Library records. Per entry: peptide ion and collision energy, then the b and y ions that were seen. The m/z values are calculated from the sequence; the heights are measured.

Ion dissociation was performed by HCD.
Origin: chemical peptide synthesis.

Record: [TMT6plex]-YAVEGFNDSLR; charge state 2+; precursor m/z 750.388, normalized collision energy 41
175.119 100 y1
288.203 12 y2
375.235 98 y3
393.234 73 b1
464.271 82 b2
490.262 7 y4
563.339 46 b3
604.305 5 y5
692.382 37 b4
749.403 49 b5
751.373 3 y6
808.395 32 y7
896.472 11 b6
937.437 9 y8
1010.514 4 b7
1036.506 8 y9
1107.543 17 y10
1125.541 11 b8
1212.573 2 b9

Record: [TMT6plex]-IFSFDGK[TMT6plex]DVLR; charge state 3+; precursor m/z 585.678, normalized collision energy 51
175.119 100 y1
288.203 11 y2
343.254 49 b1
387.271 55 y3
458.793 7 y6^2
490.323 27 b2
502.298 8 y4
577.355 24 b3
684.882 4 b8^2
724.423 4 b4
839.450 11 b5
896.472 3 b6
916.578 4 y6

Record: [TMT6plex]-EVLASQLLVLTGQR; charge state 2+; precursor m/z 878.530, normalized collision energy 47
175.119 28 y1
303.178 3 y2
359.213 100 b1
458.281 43 b2
461.247 6 y4
514.317 1 y9^2
571.365 27 b3
574.331 4 y5
642.402 20 b4
673.399 3 y6
729.434 8 b5
786.483 2 y7
857.493 14 b6
899.567 2 y8
970.577 5 b7
1083.661 1 b8
1114.658 2 y10
1185.695 2 y11

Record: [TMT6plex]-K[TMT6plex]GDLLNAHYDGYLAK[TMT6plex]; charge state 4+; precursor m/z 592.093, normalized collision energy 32
294.218 2 b1^2
376.276 60 y1
380.242 18 b3^2
436.599 42 b8^3
436.784 6 b4^2
447.313 74 y2
490.954 18 b9^3
493.326 5 b5^2
529.296 72 b10^3
548.303 80 b11^3
550.347 38 b6^2
560.397 46 y3
585.866 100 b7^2
593.647 64 y14^3
598.319 4 y8^2
602.658 41 b12^3
640.352 18 b13^3
654.395 27 b8^2
664.031 8 b14^3
723.460 13 y4
780.482 29 y5
793.441 3 b10^2
803.943 4 y12^2
821.951 6 b11^2
889.967 4 y14^2
895.509 35 y6
903.483 7 b12^2
1058.572 18 y7
1170.725 4 b7

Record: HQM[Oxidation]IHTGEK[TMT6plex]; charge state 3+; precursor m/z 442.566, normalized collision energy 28
266.125 23 b2
332.155 39 b5^2
332.197 6 y4^2
376.276 55 y1
382.679 14 b6^2
400.727 18 y5^2
413.160 11 b3
505.318 33 y2
526.244 28 b4
530.787 8 y7^2
562.340 100 y3
594.816 9 y8^2
663.387 86 y4
800.446 11 y5

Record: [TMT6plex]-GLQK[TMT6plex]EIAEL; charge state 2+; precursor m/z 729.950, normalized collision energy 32
261.145 1 y2
287.192 5 b1
400.276 6 b2
443.300 7 b4^2
507.821 49 b5^2
528.334 5 b3
564.363 57 b6^2
599.882 58 b7^2
664.403 100 b8^2
885.592 1 b4
931.566 3 y6
1014.635 2 b5
1059.625 3 y7
1127.719 1 b6
1172.709 3 y8
1198.756 1 b7